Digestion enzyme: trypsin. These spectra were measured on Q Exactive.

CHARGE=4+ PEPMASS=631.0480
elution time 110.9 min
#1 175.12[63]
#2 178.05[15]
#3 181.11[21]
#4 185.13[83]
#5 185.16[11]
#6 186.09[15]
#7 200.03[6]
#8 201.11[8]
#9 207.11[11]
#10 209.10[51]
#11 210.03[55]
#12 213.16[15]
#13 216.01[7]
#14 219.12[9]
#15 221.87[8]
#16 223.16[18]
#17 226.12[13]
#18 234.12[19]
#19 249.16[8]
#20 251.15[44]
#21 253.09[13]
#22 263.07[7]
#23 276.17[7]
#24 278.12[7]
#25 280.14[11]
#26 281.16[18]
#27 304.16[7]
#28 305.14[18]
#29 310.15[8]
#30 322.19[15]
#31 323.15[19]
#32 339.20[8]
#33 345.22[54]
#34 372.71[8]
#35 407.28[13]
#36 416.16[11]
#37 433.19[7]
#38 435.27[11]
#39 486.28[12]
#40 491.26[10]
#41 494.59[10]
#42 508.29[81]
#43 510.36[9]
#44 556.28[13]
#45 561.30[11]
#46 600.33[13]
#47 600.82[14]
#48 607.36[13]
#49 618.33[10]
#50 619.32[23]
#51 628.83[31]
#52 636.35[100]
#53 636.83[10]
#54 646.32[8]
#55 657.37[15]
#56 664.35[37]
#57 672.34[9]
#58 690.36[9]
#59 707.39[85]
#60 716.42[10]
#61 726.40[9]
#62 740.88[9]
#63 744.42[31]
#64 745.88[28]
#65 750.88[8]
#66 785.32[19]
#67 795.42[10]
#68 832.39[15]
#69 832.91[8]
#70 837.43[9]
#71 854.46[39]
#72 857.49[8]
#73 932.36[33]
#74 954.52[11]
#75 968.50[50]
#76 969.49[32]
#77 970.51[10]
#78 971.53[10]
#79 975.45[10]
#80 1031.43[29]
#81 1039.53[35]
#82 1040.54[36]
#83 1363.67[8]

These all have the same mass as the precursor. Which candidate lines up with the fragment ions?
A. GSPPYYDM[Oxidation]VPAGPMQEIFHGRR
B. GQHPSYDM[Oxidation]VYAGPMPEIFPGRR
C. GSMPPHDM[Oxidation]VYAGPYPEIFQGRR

Candidate B. Matched ions (b and y): 1 for A, 14 for B and 1 for C.

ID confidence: high, 99%
Peak identities: 175.12 [y(1)], 249.16 [y(6)^3+], 971.53 [y(8)], 486.28 [y(8)^2+], 600.33 [y(10)^2+], 628.83 [y(11)^2+], 664.35 [y(12)^2+], 745.88 [y(13)^2+], 795.42 [y(14)^2+], 186.09 [b(2)], 323.15 [b(3)], 785.32 [b(7)], 932.36 [b(8)], 1031.43 [b(9)], 954.52 [y(8)-NH3], 305.14 [b(3)-H2O], 226.12 [internal AGP], 600.82 [y(10)^2+ iso1]
Another precursor seems to contribute: ALLHATHLYHDAHANFAQYGLR/4 at m/z 630.57, with 185.13 [b(2)], 345.22 [y(3)], 435.27 [b(4)], 508.29 [y(4)], 607.36 [b(6)], 636.35 [y(5)], 707.39 [y(6)], 744.42 [b(7)], 854.46 [y(7)], 968.50 [y(8)], 1039.53 [y(9)]